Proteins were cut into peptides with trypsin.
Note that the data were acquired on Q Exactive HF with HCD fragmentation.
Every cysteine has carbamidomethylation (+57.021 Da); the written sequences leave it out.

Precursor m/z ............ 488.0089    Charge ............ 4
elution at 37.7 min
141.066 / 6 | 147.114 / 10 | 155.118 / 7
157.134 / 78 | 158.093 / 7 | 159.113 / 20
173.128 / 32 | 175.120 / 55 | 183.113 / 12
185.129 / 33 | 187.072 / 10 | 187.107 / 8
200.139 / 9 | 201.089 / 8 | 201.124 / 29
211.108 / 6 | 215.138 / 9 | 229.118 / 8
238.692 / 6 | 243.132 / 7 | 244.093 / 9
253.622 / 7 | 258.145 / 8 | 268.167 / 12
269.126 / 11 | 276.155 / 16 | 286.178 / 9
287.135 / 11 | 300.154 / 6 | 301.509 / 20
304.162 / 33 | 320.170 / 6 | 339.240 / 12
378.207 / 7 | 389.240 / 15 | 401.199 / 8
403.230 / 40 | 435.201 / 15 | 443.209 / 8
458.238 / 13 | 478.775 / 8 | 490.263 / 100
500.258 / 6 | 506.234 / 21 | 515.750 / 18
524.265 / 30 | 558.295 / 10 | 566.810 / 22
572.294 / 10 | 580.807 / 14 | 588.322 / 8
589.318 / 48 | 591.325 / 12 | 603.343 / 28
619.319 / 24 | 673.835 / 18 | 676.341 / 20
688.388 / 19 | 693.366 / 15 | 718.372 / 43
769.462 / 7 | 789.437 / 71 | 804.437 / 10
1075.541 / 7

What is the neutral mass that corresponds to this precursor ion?
It is 1948.006 Da, since (m/z − 1.00728) × 4 gives that value.

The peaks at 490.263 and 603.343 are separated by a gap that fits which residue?
Here the gap is 113.080, a match for leucine or isoleucine (L/I) with its residue mass of 113.084.

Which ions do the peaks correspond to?
157.134 = internal-AL-CO | 158.093 = y1-NH3 | 159.113 = internal-SV-CO | 173.128 = internal-LS-CO | 175.120 = y1 | 183.113 = internal-LS-H2O | 185.129 = internal-AL | 187.072 = internal-DA | 187.107 = internal-SV | 201.124 = internal-LS | 229.118 = internal-DL | 244.093 = internal-EN | 253.622 = b4²⁺ | 258.145 = internal-KE | 287.135 = y2-NH3 | 300.154 = internal-DAL | 304.162 = y2 | 320.170 = b2 | 403.230 = y3 | 435.201 = b3 | 458.238 = b8-H2O²⁺ | 490.263 = y4 | 500.258 = y9-NH3²⁺ | 506.234 = b4 | 515.750 = b9-NH3²⁺ | 524.265 = b9²⁺ | 572.294 = b10-NH3²⁺ | 580.807 = b10²⁺ | 591.325 = a5 | 603.343 = y5 | 619.319 = b5 | 673.835 = b12²⁺ | 676.341 = b6 | 718.372 = y6 | 804.437 = b7

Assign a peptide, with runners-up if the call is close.
YRDALGKENIADLSVER
Match confidence: 99%

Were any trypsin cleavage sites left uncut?
After R2 and K7; 2 in total.

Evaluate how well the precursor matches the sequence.
Compared with the calculated m/z (488.0076), the error amounts to +2.6 ppm.

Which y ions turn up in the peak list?
y1, y2, y3, y4, y5 and y6.